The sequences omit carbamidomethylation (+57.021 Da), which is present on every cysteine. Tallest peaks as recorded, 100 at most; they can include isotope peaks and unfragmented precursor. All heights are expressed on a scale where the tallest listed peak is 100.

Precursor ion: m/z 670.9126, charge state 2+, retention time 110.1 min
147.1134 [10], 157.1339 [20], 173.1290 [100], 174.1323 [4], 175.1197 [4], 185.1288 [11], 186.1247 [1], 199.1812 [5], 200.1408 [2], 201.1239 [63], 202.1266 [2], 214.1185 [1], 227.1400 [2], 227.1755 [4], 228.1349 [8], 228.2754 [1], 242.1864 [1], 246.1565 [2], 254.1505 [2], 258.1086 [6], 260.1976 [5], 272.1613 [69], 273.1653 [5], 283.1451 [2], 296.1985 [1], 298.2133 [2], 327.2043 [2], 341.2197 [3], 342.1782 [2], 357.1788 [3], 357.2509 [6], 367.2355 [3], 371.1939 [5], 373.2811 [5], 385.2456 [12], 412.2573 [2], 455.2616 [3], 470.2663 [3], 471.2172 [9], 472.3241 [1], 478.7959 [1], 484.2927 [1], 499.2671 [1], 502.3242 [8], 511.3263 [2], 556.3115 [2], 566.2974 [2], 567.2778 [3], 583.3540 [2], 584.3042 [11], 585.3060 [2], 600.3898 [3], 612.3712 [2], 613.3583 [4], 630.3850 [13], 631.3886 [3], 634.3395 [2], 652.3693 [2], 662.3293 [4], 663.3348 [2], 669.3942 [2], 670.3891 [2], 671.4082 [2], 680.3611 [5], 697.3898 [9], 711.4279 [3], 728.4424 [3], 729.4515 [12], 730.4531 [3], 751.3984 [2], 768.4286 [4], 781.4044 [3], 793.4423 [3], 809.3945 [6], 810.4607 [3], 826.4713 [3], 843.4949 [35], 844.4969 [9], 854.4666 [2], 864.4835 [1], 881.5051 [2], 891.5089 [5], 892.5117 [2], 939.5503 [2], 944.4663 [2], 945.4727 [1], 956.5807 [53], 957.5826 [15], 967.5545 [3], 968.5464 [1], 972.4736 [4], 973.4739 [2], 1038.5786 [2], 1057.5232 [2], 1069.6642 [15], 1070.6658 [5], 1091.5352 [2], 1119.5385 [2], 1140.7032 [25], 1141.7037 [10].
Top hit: SIAILNVQEILK
Est. probability: 99%
Modified residues: none; Chemical formula: C61H109N15O18; Bond coverage: 10 of 11; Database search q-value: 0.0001; Neutral mass: 1339.811 Da; Residues whose order the peaks leave open: S1-I2
Assignments: 147.1134 y1; 157.1339 int IA-28; 173.1290 a2; 174.1323 a2 13C; 185.1288 int IA; 186.1247 int NV-28; 199.1812 int IL-28; 200.1408 int LN-28; 201.1239 b2; 202.1266 b2 13C; 214.1185 int NV; 227.1755 int IL; 228.1349 int LN; 242.1864 y2-18; 254.1505 b3-18; 258.1086 int QE; 260.1976 y2; 272.1613 b3; 273.1653 b3 13C; 298.2133 int IAI; 327.2043 int LNV; 341.2197 int ILN; 342.1782 int NVQ; 357.1788 int VQE; 357.2509 a4; 367.2355 b4-18; 371.1939 int QEI; 373.2811 y3; 385.2456 b4; 412.2573 int AILN; 455.2616 int LNVQ; 478.7959 y8^2+; 502.3242 y4; 612.3712 b6; 613.3583 y5-17; 630.3850 y5; 631.3886 y5 13C; 729.4515 y6; 730.4531 y6 13C; 826.4713 y7-17; 843.4949 y7; 844.4969 y7 13C; 939.5503 y8-17; 956.5807 y8; 957.5826 y8 13C; 1069.6642 y9; 1070.6658 y9 13C; 1140.7032 y10; 1141.7037 y10 13C

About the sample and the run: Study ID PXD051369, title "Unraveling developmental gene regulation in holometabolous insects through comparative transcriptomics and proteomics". Sample origin: Bombyx mori. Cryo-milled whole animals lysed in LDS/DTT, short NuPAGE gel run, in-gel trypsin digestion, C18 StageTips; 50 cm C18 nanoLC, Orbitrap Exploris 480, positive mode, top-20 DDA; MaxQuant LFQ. Recorded for this sample: material: whole animal; time: pupa, day 3 post-pupation; stage: pupa. Proteins were digested with trypsin. For these measurements the instrument was Orbitrap Exploris 480 and fragmentation was done by HCD.